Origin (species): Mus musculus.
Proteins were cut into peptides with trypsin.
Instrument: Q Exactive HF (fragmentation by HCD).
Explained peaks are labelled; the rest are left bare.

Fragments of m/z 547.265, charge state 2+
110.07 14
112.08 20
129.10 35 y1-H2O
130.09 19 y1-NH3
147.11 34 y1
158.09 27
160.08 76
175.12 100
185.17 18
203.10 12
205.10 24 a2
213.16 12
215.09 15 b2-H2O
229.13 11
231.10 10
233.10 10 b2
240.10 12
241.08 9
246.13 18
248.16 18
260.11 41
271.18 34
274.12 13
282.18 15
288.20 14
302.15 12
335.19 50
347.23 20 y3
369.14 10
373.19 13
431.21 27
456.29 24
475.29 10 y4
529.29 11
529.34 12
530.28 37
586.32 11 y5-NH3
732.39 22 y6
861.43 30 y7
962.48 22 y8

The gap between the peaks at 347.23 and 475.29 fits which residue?
Here the gap is 128.06, a match for glutamine (Q) with its residue mass of 128.06.

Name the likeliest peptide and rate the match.
MTEEQQSLK (prob. 99%)

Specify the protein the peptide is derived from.
Intraflagellar transport protein 74 homolog (Ift74, Q8BKE9), residues 463 to 471.

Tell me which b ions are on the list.
b2.

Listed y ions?
y1, y3, y4, y6, y7 and y8.

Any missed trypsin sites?
None present.